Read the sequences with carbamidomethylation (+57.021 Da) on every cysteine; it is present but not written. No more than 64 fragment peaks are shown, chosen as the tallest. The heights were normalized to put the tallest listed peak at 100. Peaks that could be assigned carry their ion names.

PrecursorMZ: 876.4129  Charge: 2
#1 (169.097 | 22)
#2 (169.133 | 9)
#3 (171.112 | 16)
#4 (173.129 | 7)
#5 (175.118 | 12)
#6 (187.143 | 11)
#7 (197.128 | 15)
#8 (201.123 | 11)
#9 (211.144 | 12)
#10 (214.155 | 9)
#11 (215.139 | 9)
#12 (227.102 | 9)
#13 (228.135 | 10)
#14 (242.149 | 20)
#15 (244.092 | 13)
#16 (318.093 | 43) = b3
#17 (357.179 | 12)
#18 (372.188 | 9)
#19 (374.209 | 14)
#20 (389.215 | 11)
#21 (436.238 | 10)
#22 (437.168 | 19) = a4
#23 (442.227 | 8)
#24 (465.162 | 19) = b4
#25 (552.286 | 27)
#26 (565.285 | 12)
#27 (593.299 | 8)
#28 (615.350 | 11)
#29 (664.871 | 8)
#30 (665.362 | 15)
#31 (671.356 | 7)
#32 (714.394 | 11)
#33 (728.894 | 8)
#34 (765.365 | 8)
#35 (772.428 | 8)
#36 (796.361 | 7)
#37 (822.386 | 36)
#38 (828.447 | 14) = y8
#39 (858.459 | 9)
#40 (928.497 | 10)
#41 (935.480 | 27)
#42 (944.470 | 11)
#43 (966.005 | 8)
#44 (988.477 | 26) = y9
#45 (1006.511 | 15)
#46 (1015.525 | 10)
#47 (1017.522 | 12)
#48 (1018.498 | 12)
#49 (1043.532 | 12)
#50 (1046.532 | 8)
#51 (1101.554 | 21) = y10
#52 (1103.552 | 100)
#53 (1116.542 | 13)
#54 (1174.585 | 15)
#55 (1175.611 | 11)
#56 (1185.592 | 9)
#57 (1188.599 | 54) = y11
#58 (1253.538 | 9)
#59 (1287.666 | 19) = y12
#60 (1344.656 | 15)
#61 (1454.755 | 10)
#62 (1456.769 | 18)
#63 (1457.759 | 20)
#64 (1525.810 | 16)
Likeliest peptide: SDDFVSLCGPVVDDVK (fairly confident, 90%)
Theoretical neutral mass: 1750.8084 Da | Intensity explained: 21% | Cleavages seen: 6 of 15 | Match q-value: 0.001 | Neutral mass: 1750.811 Da | Stretches of unproven order: S1-D3, G9-K16

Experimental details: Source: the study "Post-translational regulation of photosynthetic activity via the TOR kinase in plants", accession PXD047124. The origin of the sample is Nicotiana benthamiana. Recorded for this sample: material: leaf. Proteolysis: trypsin. For these measurements the instrument was Q Exactive and fragmentation was done by HCD.